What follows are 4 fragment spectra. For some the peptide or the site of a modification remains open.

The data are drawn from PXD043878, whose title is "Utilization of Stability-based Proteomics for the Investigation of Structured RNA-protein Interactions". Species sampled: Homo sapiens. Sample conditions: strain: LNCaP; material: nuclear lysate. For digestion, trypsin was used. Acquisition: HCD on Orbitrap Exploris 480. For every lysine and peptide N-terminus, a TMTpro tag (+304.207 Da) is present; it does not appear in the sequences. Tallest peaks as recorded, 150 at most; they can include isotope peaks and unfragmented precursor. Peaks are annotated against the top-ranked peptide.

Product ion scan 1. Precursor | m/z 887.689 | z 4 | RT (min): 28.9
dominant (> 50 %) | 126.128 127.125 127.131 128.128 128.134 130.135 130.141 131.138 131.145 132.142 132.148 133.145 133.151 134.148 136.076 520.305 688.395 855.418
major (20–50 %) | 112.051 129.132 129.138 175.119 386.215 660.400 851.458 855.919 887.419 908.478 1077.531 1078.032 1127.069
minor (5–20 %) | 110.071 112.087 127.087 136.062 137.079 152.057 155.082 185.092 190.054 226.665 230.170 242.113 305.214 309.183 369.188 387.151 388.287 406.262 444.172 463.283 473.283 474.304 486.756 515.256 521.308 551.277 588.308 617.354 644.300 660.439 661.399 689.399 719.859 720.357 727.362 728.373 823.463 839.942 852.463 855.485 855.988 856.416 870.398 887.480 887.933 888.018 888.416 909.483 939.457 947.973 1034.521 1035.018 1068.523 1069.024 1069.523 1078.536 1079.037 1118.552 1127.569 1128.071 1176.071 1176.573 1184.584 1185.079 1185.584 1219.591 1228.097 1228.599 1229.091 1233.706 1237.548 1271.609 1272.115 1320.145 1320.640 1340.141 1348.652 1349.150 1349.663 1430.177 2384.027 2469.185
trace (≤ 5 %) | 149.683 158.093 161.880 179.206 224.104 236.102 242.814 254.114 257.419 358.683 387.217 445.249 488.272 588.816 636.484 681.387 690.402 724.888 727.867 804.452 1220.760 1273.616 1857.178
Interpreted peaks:
- 175.119: y1 +R
- 386.215: y3 +PN
- 515.256: y4 +E
- 644.300: y5 +E
- 724.888: y9(2+)
- 839.942: y11(2+) +TE
- 947.973: y13(2+) +SE
- 1077.531: y16(2+) +STA
- 1127.069: y17(2+) +V
- 1184.584: y18(2+) +D
- 1228.097: y19(2+) +S
- 1271.609: y20(2+) +S
- 1320.145: y21(2+) +P
- 1348.652: y22(2+) +G
- 1430.177: y23(2+) +Y
- 406.262: b1 +T
- 463.283: b2 +G
- 520.305: b3 +G
- 617.354: b4 +P
- 688.395: b5 +A
- 851.458: b6 +Y
- 908.478: b7 +G
- 158.093: y1-NH3
- 369.188: y3-NH3
- 939.457: y13-NH3(2+)
- 1068.523: y16-H2O(2+)
- 1118.552: y17-NH3(2+)
- 1176.071: y18-NH3(2+)
- 1219.591: y19-NH3(2+)
- 1340.141: y22-NH3(2+)
- 660.400: a5
- 823.463: a6
- 127.087: GP-CO internal
- 155.082: GP internal
- 185.092: PS internal
- 224.104: GPS-H2O internal
- 242.113: GPS internal
- 387.151: PSSD internal
- 112.087: immonium R-NH3
- 136.076: immonium Y
- 305.214: whole tag
- 126.128: reporter
- 127.125: reporter
- 127.131: reporter
- 128.128: reporter
- 128.134: reporter
- 129.132: reporter
- 129.138: reporter
- 130.135: reporter
- 130.141: reporter
- 131.138: reporter
- 131.145: reporter
- 132.142: reporter
- 132.148: reporter
- 133.145: reporter
- 133.151: reporter
- 134.148: reporter
- 137.079: immonium Y+i
- 387.217: y3+i
- 521.308: b3+i
- 661.399: a5+i
- 689.399: b5+i
- 690.402: b5+2i
- 852.463: b6+i
- 909.483: b7+i
- 1069.024: y16-H2O(2+)+i
- 1069.523: y16-H2O(2+)+2i
- 1078.032: y16(2+)+i
- 1078.536: y16(2+)+2i
- 1079.037: y16(2+)+3i
- 1127.569: y17(2+)+i
- 1128.071: y17(2+)+2i
- 1176.573: y18-NH3(2+)+i
- 1185.079: y18(2+)+i
- 1185.584: y18(2+)+2i
- 1228.599: y19(2+)+i
- 1229.091: y19(2+)+2i
- 1272.115: y20(2+)+i
- 1320.640: y21(2+)+i
- 1349.150: y22(2+)+i
- 1349.663: y22(2+)+2i
What it could be:
* TGGPAYGPSSDVSTASETESEKREEPNR at M+1	99%
Modified residues: only the fixed ones
Share of listed intensity explained: 78%
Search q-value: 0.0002
Protein match: RNA-binding protein FXR2 (FXR2, P51116)
Measured neutral mass: 3546.727 Da (M+1 peak)

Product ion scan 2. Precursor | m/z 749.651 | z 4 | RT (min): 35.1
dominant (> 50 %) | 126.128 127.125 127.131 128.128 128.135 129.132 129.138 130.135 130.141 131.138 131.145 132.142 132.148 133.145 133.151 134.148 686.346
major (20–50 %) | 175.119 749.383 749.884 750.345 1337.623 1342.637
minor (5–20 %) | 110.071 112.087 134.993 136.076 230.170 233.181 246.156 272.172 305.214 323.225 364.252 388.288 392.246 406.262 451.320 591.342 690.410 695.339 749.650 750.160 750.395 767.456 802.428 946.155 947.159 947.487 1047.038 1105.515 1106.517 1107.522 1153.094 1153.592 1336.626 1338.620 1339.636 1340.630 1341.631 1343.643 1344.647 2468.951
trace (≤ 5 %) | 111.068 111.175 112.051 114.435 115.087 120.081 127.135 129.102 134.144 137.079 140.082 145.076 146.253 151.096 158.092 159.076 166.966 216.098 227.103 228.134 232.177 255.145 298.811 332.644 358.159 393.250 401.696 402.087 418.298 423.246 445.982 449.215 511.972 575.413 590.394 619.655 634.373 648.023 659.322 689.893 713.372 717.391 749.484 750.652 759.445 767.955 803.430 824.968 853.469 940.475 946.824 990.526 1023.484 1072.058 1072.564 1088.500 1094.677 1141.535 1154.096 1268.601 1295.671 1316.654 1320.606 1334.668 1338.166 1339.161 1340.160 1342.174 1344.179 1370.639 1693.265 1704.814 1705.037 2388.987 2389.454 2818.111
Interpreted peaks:
- 175.119: y1 +R
- 767.456: y11(2+)
- 511.972: y11(3+)
- 824.968: y12(2+) +D
- 1153.094: y17(2+)
- 406.262: b1 +T
- 591.342: b3 +GQ
- 690.410: b4 +V
- 853.469: b5 +Y
- 1088.500: b17(2+)
- 158.092: y1-NH3
- 590.394: y2-NH3
- 112.087: immonium R-NH3
- 136.076: immonium Y
- 305.214: whole tag
- 126.128: reporter
- 127.125: reporter
- 127.131: reporter
- 127.135: reporter
- 128.128: reporter
- 128.135: reporter
- 129.132: reporter
- 129.138: reporter
- 130.135: reporter
- 130.141: reporter
- 131.138: reporter
- 131.145: reporter
- 132.142: reporter
- 132.148: reporter
- 133.145: reporter
- 133.151: reporter
- 134.144: reporter
- 134.148: reporter
- 137.079: immonium Y+i
- 767.955: y11(2+)+i
- 1153.592: y17(2+)+i
- 1154.096: y17(2+)+2i
What it could be:
* TGQVYYNTDDEREGGSVLVKR at M+1	80%
* TGQVYYN(+0.98)TDDEREGGSVLVKR	5%
A deamidated peptide is hard to tell from a heavier isotope of the unmodified one.
Protein match: Grainyhead-like protein 2 homolog (GRHL2, Q6ISB3)
Measured neutral mass: 2994.575 Da (M+1 peak)

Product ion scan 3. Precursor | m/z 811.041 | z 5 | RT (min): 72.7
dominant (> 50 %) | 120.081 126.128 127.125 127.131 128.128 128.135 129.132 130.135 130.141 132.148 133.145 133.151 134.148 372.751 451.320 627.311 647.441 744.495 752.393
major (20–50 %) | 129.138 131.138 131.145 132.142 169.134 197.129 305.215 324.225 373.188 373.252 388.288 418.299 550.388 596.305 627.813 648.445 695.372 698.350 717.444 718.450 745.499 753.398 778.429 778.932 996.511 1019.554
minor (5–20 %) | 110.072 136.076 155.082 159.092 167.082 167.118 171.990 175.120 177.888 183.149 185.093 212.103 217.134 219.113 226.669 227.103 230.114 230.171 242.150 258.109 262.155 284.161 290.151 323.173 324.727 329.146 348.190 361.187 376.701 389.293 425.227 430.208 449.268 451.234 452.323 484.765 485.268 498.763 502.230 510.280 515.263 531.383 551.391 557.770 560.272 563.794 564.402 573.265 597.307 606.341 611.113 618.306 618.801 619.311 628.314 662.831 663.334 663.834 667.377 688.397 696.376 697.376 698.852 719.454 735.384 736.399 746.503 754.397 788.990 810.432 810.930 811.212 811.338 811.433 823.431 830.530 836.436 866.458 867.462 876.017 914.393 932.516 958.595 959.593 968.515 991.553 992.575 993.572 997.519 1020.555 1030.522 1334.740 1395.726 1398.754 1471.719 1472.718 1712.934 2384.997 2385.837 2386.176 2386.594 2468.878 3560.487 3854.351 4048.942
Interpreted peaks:
- 451.320: y1 +K
- 550.388: y2 +V
- 647.441: y3 +P
- 324.225: y3(2+)
- 744.495: y4 +P
- 372.751: y4(2+)
- 449.268: b2 +GS
- 596.305: b3 +M(+15.99)
- 695.372: b4 +V
- 752.393: b5 +G
- 996.511: b7 +PF
- 688.397: b5-CH4SO
- 932.516: b7-CH4SO
- 667.377: a4
- 968.515: a7
- 284.161: PVS internal
- 290.151: AAF internal
- 329.146: QEA internal
- 348.190: VFT internal
- 361.187: AAFA internal
- 373.188: PFQ internal
- 430.208: GPFQ internal
- 502.230: PFQE internal
- 560.272: PVFTD internal
- 573.265: PFQEA internal
- 736.399: GMDK internal
- 120.081: immonium F
- 305.215: whole tag
- 126.128: reporter
- 127.125: reporter
- 127.131: reporter
- 128.128: reporter
- 128.135: reporter
- 129.132: reporter
- 129.138: reporter
- 130.135: reporter
- 130.141: reporter
- 131.138: reporter
- 131.145: reporter
- 132.142: reporter
- 132.148: reporter
- 133.145: reporter
- 133.151: reporter
- 134.148: reporter
- 324.727: y3(2+)+i
- 373.252: y4(2+)+i
- 452.323: y1+i
- 551.391: y2+i
- 597.307: b3+i
- 648.445: y3+i
- 696.376: b4+i
- 697.376: b4+2i
- 745.499: y4+i
- 746.503: y4+2i
- 753.398: b5+i
- 754.397: b5+2i
- 997.519: b7+i
What it could be:
* GSM(+15.99)VGPFQEAAFALPVSGMDKPVFTDPPVK at M+3	90%
Modified residues: oxidation on M3
Share of listed intensity explained: 64%
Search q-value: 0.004
Protein match: Peptidyl-prolyl cis-trans isomerase NIMA-interacting 4 (PIN4, Q9Y237)
Measured neutral mass: 4050.169 Da (M+3 peak)

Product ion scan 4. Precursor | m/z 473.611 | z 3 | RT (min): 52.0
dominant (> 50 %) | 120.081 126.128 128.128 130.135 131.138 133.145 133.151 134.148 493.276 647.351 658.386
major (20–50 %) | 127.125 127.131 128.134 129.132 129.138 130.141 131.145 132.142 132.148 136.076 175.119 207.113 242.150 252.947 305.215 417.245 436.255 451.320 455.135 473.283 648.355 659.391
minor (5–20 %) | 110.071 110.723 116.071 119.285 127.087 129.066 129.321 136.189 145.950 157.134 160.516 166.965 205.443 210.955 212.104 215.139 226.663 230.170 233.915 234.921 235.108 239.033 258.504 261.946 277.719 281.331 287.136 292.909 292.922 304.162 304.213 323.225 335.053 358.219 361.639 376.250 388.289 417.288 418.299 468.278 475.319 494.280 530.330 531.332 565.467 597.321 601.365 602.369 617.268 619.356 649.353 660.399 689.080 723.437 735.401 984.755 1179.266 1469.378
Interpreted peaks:
- 175.119: y1 +R
- 304.162: y2 +E
- 417.245: y3 +L
- 530.330: y4 +I
- 601.365: y5 +A
- 658.386: y6 +G
- 436.255: b1 +M
- 493.276: b2 +G
- 647.351: b4 +PG
- 287.136: y2-NH3
- 619.356: a4
- 212.104: GPG internal
- 242.150: IGA internal
- 305.215: whole tag
- 126.128: reporter
- 127.125: reporter
- 127.131: reporter
- 128.128: reporter
- 128.134: reporter
- 129.132: reporter
- 129.138: reporter
- 130.135: reporter
- 130.141: reporter
- 131.138: reporter
- 131.145: reporter
- 132.142: reporter
- 132.148: reporter
- 133.145: reporter
- 133.151: reporter
- 134.148: reporter
- 494.280: b2+i
- 531.332: y4+i
- 602.369: y5+i
- 648.355: b4+i
- 649.353: b4+2i
- 659.391: y6+i
- 660.399: y6+2i
What it could be:
* MGPGIGAILER at M+1	99%
Modified residues: only the fixed ones
Share of listed intensity explained: 68%
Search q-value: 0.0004
Protein match: Myelin expression factor 2 (MYEF2, Q9P2K5)
Measured neutral mass: 1417.811 Da (M+1 peak)